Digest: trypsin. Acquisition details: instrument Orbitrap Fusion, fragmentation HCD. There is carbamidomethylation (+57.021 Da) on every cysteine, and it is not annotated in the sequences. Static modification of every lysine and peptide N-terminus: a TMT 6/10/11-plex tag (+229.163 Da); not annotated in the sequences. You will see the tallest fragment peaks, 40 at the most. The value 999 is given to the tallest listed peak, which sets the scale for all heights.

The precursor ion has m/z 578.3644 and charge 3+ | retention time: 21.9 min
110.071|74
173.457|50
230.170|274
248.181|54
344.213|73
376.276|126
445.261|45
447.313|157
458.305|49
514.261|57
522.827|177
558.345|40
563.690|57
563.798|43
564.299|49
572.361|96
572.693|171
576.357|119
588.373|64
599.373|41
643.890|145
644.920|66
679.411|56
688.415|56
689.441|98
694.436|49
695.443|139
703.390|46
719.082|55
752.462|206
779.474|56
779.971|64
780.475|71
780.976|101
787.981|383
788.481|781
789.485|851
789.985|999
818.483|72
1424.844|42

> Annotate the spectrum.
y(1) +K 376.28
y(2) +A 447.31
y(3) +E 576.36
y(4) +L 689.44
y(5) +E 818.48
y(6)(2+) +K 588.37
y(7)(2+) +L 644.92
y(8)(2+) +T 695.44
b(1) +N 344.21
b(2) +T 445.26
b(3) +L 558.35
b(4)(2+) +K 458.31
b(5)(2+) +E 522.83
b(7)(2+) +LE 643.89
b(8)(2+) +A 679.41
precursor-18(3+) 572.36
precursor-17(3+) 572.69
intact tag 230.17

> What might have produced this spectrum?
NTLKELEAK (near certain)

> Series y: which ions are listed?
y1, y2, y3, y4, y5, y6, y7 and y8.

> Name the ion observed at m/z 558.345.
The ion observed at m/z 558.345 is b(3). It represents the first 3 residues (NTL), charge 1+.